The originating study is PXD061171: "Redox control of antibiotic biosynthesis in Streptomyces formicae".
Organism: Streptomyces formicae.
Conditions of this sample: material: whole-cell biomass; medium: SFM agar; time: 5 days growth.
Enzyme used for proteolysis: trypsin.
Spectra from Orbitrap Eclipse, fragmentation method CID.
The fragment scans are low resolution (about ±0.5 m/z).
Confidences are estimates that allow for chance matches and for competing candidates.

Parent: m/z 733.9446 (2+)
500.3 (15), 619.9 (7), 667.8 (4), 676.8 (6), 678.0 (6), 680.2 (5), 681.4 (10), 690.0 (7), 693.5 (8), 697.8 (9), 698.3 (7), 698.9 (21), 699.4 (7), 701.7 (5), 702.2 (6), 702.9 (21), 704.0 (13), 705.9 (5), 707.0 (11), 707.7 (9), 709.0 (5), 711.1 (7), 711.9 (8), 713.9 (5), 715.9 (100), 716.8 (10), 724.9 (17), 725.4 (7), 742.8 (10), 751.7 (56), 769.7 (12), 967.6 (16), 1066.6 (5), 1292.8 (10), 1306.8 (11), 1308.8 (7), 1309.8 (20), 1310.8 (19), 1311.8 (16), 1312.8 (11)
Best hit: (+304.21)-K(+304.21)TEVPER
Chance of being right: 90%
Molecular formula: C52[13C]14H113N13[15N]4O19
Theoretical neutral mass: 1465.8750 Da
Precursor mass error: -0.2 ppm
Cleavages seen: 3 of 6
Stretches of unproven order: K1-E3, P5-E6
Labelled peaks: y4 (500.3), parent-H2O²⁺ (724.9), b3 (967.6), b4 (1066.6), b6 (1292.8)